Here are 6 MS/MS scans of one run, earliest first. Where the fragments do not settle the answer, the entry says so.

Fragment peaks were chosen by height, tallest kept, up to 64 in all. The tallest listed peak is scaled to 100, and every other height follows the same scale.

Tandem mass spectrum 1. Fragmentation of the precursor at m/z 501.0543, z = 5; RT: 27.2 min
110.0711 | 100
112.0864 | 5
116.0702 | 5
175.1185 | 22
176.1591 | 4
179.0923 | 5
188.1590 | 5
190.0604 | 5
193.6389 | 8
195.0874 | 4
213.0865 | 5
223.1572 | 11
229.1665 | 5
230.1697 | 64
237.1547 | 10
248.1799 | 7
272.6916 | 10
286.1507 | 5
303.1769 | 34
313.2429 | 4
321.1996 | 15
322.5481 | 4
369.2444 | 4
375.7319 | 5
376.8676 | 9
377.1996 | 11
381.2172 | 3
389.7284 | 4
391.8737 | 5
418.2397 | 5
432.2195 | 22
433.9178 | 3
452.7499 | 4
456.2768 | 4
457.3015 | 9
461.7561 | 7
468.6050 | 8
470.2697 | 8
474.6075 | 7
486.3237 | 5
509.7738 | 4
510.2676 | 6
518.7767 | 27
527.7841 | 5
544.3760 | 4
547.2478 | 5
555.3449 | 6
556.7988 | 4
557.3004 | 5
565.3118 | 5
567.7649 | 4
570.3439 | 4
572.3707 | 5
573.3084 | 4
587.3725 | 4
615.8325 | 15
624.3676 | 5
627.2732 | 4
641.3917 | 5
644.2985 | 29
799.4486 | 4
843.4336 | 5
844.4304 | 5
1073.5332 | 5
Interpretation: (tmt)-RSVS(ph)HGSNHTQK(tmt)PDEQR
Match probability: 0.99
Mods: a TMT 6/10/11-plex tag on the N-terminus, phosphorylation on S4 and a TMT 6/10/11-plex tag on K12
Calculated monoisotopic mass: 2500.2338 Da
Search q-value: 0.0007
Neutral mass: 2500.235 Da
Peaks accounted for: 110.0711 is immonium H, 230.1697 is intact tag, 303.1769 is y2, 644.2985 is y5, 518.7767 is b8-H3PO4++, 432.2195 is y3, 175.1185 is y1, 615.8325 is y8++, 321.1996 is b4-H3PO4++, 237.1547 is b2++, 193.6389 is b1++, 461.7561 is b7-H3PO4++, 555.3449 is b3-NH3, 418.2397 is b6-H3PO4++, 547.2478 is y4, 213.0865 is internal PD, 486.3237 is internal QK(tmt), 641.3917 is b4-H3PO4, 565.3118 is y7++, 286.1507 is y2-NH3, 557.3004 is y7-NH3++ iso1, 572.3707 is b3, 112.0864 is immonium R-NH3, 456.2768 is b2-NH3, 556.7988 is y7-NH3++, 570.3439 is internal K(tmt)PD, 587.3725 is internal TQK(tmt), 389.7284 is b5-H3PO4++, 567.7649 is b8++, 195.0874 is internal HG, 544.3760 is a3, 627.2732 is y5-NH3

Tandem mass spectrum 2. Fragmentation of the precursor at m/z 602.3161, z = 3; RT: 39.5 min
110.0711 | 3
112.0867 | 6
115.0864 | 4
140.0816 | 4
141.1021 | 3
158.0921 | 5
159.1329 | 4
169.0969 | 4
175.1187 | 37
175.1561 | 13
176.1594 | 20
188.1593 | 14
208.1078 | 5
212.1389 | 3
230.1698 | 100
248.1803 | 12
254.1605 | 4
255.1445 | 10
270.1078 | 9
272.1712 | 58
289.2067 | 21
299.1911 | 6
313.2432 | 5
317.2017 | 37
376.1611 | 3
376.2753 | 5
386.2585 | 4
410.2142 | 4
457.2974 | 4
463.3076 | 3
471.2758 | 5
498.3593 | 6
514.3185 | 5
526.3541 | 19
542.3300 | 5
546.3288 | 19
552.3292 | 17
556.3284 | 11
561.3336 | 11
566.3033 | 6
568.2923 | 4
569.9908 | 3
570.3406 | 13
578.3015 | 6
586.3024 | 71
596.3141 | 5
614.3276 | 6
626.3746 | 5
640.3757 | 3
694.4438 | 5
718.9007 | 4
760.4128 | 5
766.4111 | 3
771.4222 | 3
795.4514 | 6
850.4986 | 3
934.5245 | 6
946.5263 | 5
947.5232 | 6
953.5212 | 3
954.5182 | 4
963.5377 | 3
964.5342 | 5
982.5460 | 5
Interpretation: (tmt)-SPGDPAK(tmt)PASS(ph)PR
Match probability: 0.95
Other contenders: (tmt)-SPGDPAK(tmt)PAS(ph)SPR [0.05]
Mods: a TMT 6/10/11-plex tag on the N-terminus, a TMT 6/10/11-plex tag on K7 and phosphorylation on S11
Calculated monoisotopic mass: 1803.9286 Da
Neutral mass: 1803.926 Da
Peaks accounted for (top candidate): 230.1698 is intact tag, 586.3024 is b4, 272.1712 is y2, 175.1187 is y1, 317.2017 is b1, 289.2067 is a1, 526.3541 is internal PAK(tmt), 556.3284 is b7++, 561.3336 is y9-H3PO4++, 255.1445 is y2-NH3, 270.1078 is internal PGD, 112.0867 is immonium R-NH3, 795.4514 is internal PGDPAK(tmt), 158.0921 is y1-NH3, 596.3141 is prec-H2O+++, 694.4438 is internal PAK(tmt)PA, 471.2758 is b3, 568.2923 is b4-H2O, 254.1605 is y2-H2O, 169.0969 is internal PA, 386.2585 is a2, 141.1021 is internal PA-CO, 640.3757 is b9++

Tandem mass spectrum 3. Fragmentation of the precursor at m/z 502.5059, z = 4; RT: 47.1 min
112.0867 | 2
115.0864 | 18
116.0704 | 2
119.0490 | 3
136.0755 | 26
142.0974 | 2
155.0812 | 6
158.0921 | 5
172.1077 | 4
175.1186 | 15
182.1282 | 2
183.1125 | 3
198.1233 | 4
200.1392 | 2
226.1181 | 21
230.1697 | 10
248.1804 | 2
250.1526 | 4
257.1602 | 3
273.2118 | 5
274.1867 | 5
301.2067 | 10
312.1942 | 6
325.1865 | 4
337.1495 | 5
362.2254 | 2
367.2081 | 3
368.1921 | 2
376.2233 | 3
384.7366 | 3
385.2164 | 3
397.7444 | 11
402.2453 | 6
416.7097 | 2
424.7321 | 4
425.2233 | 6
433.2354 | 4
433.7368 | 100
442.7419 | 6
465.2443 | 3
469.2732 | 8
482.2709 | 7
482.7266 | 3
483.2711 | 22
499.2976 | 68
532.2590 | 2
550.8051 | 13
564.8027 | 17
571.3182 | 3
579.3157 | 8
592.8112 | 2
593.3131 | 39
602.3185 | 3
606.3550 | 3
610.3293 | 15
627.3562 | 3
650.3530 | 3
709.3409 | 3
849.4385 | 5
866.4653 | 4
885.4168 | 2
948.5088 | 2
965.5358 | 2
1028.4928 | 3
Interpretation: (tmt)-APS(ph)RQDVYGPQPQVR
Match probability: 0.99
Mods: a TMT 6/10/11-plex tag on the N-terminus and phosphorylation on S3
Calculated monoisotopic mass: 2005.9938 Da
Neutral mass: 2005.994 Da
Peaks accounted for: 433.7368 is b6-H3PO4++, 499.2976 is y4, 593.3131 is b9-H3PO4++, 136.0755 is immonium Y, 483.2711 is b7-H3PO4++, 226.1181 is internal PQ, 564.8027 is b8-H3PO4++, 175.1186 is y1, 610.3293 is y5-NH3, 301.2067 is b1, 230.1697 is intact tag, 482.2709 is y4-NH3, 155.0812 is internal GP, 402.2453 is y3, 312.1942 is b4-H3PO4++, 158.0921 is y1-NH3, 274.1867 is y2, 273.2118 is a1, 250.1526 is y4++, 198.1233 is internal PQ-CO, 325.1865 is internal PQV, 866.4653 is b6-H3PO4, 385.2164 is y3-NH3, 376.2233 is b5-H3PO4++, 627.3562 is y5, 257.1602 is y2-NH3, 482.7266 is b6++, 532.2590 is b7++, 965.5358 is b7-H3PO4, 112.0867 is immonium R-NH3

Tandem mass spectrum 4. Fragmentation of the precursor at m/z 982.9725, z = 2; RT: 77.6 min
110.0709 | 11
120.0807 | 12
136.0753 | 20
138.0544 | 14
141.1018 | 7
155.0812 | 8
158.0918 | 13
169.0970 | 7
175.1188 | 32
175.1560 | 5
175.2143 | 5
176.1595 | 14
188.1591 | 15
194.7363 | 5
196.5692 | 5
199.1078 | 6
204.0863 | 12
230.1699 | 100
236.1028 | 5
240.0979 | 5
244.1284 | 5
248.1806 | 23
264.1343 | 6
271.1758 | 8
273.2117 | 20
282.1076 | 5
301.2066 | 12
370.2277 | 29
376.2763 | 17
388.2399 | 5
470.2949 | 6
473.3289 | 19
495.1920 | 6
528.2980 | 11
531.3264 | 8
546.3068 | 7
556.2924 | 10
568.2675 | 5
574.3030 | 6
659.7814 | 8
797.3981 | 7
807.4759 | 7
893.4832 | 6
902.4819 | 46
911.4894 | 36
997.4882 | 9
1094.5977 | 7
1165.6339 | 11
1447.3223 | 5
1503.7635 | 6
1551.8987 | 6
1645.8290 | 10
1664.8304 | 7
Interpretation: (tmt)-ASGEM(ox)AS(ph)AQYITAALR
Match probability: 0.80
Other contenders: (tmt)-AS(ph)GEM(ox)ASAQYITAALR [0.10]
Neutral mass: 1963.930 Da
Peaks accounted for (top candidate): 230.1699 is intact tag, 175.1188 is y1, 370.2277 is b2-H2O, 136.0753 is immonium Y, 273.2117 is a1, 158.0918 is y1-NH3, 301.2066 is b1, 556.2924 is b4-H2O, 531.3264 is y5, 271.1758 is y2-NH3, 807.4759 is y7, 546.3068 is a4, 574.3030 is b4, 388.2399 is b2, 244.1284 is internal TAA

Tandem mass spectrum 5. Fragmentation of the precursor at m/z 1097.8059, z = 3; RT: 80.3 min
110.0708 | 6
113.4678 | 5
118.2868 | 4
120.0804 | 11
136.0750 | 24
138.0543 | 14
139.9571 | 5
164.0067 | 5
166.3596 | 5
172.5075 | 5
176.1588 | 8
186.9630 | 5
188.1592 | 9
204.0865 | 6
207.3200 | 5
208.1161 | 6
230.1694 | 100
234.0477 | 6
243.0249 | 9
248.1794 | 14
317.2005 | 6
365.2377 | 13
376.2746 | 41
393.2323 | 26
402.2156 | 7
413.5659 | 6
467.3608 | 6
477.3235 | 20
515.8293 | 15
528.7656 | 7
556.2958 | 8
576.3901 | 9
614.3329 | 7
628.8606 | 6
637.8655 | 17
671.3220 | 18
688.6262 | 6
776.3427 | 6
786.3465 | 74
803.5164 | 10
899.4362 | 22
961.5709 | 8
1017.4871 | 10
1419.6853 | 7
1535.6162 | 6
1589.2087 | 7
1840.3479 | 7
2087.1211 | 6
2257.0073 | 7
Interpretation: (tmt)-YYDDIYFDS(ph)DS(ph)EDEDRAVQVTK(tmt)
Match probability: 0.40
Other contenders: (tmt)-YYDDIY(ph)FDS(ph)DSEDEDRAVQVTK(tmt) [0.35]; (tmt)-YYDDIY(ph)FDSDS(ph)EDEDRAVQVTK(tmt) [0.25]
Neutral mass: 3290.396 Da
Peaks accounted for (top candidate): 230.1694 is intact tag, 786.3465 is b4, 376.2746 is y1, 393.2323 is b1, 136.0750 is immonium Y, 899.4362 is b5, 477.3235 is y2, 671.3220 is b3, 637.8655 is y9++, 515.8293 is y7++, 365.2377 is a1, 120.0804 is immonium F, 803.5164 is y5, 576.3901 is y3, 556.2958 is b2, 628.8606 is y9-H2O++

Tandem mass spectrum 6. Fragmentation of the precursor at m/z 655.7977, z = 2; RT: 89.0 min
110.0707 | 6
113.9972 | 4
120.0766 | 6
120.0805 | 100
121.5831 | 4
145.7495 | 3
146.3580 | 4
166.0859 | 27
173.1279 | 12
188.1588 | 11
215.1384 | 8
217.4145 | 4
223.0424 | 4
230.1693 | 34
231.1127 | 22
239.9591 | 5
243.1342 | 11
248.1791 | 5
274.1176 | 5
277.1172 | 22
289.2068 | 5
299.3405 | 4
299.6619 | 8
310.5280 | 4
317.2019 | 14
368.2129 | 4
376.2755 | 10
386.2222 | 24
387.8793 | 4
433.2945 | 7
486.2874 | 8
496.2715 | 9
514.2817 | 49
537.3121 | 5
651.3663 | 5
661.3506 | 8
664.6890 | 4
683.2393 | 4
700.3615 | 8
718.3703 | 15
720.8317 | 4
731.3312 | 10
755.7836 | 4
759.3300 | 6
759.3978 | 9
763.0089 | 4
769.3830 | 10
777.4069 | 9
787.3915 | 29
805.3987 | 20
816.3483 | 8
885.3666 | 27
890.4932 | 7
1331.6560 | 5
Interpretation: (tmt)-SS(ph)QFGSLEF
Match probability: 0.98
Mods: a TMT 6/10/11-plex tag on the N-terminus and phosphorylation on S2
Calculated monoisotopic mass: 1309.5794 Da
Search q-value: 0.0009
Neutral mass: 1309.581 Da
Peaks accounted for: 120.0805 is immonium F, 514.2817 is b3-H3PO4, 230.1693 is intact tag, 885.3666 is b6-H2O, 166.0859 is y1, 386.2222 is b2-H3PO4, 277.1172 is y2-H2O, 805.3987 is b6-H3PO4, 718.3703 is b5-H3PO4, 317.2019 is b1, 243.1342 is internal LE, 731.3312 is a4, 661.3506 is b4-H3PO4, 816.3483 is b5, 215.1384 is internal LE-CO, 759.3300 is b4, 289.2068 is a1

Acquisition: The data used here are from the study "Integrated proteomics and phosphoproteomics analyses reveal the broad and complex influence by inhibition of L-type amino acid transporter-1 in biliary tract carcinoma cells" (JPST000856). Sample from Homo sapiens. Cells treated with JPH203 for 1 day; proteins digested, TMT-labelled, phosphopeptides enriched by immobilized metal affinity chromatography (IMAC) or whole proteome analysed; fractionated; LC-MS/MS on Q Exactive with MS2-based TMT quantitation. Sample conditions: strain: KKU-213; material: biliary tract cancer cells; extract: IMAC phosphopeptide enrichment. Protein digestion was performed with trypsin. The peptides were measured on Q Exactive.